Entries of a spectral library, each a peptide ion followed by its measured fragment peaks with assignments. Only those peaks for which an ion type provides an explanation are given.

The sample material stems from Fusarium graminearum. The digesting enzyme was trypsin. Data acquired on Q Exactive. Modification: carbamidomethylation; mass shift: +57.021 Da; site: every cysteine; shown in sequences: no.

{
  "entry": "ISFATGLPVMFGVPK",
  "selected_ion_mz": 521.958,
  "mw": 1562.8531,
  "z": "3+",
  "mz": [120.081, 129.103, 147.113, 173.129, 201.124, 212.103, 226.156, 230.114, 244.166, 272.161, 306.145, 328.169, 336.138, 400.258, 435.205, 437.747, 532.261, 547.325, 549.306, 559.286, 577.300, 631.327, 672.373, 678.367, 690.385, 777.435, 874.487],
  "abundance": [28, 10, 9, 8, 7, 8, 18, 6, 100, 6, 5, 12, 17, 12, 12, 20, 17, 21, 6, 22, 15, 17, 6, 49, 8, 20, 31],
  "annotation": ["immonium F", "y1-H2O", "y1", "a2", "b2", "int. ATG-H2O", "y2-H2O", "int. ATG", "y2", "int. TGL", "int. SFA", "int. PVM", "int. MFG", "y4", "int. VMFG", "y8 2+", "int. PVMFG", "y5", "a6", "b6-H2O", "b6", "int. PVMFGV", "b7-H2O", "y6", "b7", "y7", "y8"]
}
Reliability: firm

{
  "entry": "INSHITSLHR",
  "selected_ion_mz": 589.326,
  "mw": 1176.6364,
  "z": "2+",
  "mz": [86.097, 110.072, 175.120, 200.140, 202.082, 211.109, 223.156, 225.098, 228.135, 251.151, 295.151, 312.179, 315.168, 339.142, 423.241, 424.232, 432.248, 434.218, 452.228, 466.758, 475.765, 512.293, 523.778, 524.272, 532.786, 565.312, 580.323, 580.814, 613.343, 726.430, 950.521, 1064.564],
  "abundance": [42, 49, 49, 6, 7, 9, 9, 25, 17, 10, 6, 9, 6, 9, 6, 19, 51, 8, 24, 11, 25, 12, 8, 12, 28, 7, 9, 7, 100, 75, 25, 6],
  "annotation": ["immonium L/I", "immonium H", "y1", "a2", "int. NS", "b2-NH3", "int. HI-CO", "int. SH", "b2", "int. HI", "y2-NH3", "y2", "b3", "int. NSH", "y7-H2O 2+", "a4", "y7 2+", "b4-H2O", "b4", "y8-H2O 2+", "y8 2+", "y4", "y9-H2O 2+", "y9-NH3 2+", "y9 2+", "b5", "parent-H2O 2+", "parent-NH3 2+", "y5", "y6", "y8", "y9"]
}
Reliability: firm

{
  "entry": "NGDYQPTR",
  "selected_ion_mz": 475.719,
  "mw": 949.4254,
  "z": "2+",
  "mz": [70.066, 74.061, 84.045, 87.056, 88.040, 101.072, 136.076, 144.077, 155.046, 158.093, 172.072, 175.120, 181.097, 199.109, 242.139, 259.141, 269.089, 270.072, 276.168, 287.099, 292.129, 355.210, 356.193, 373.221, 483.271, 484.254, 501.281, 664.343, 779.373, 836.388],
  "abundance": [33, 11, 10, 28, 52, 9, 51, 16, 6, 4, 32, 30, 4, 3, 3, 3, 3, 11, 4, 20, 8, 4, 17, 100, 5, 12, 17, 43, 14, 10],
  "annotation": ["immonium P", "immonium T", "immonium Q-NH3", "a1", "immonium D", "immonium Q", "immonium Y", "a2", "b2-NH3", "y1-NH3", "b2", "y1", "int. PT-H2O", "int. PT", "y4-H2O 2+", "y2-NH3", "b3-H2O", "b3-NH3", "y2", "b3", "int. YQ", "y3-H2O", "y3-NH3", "y3", "y4-H2O", "y4-NH3", "y4", "y5", "y6", "y7"]
}
Reliability: firm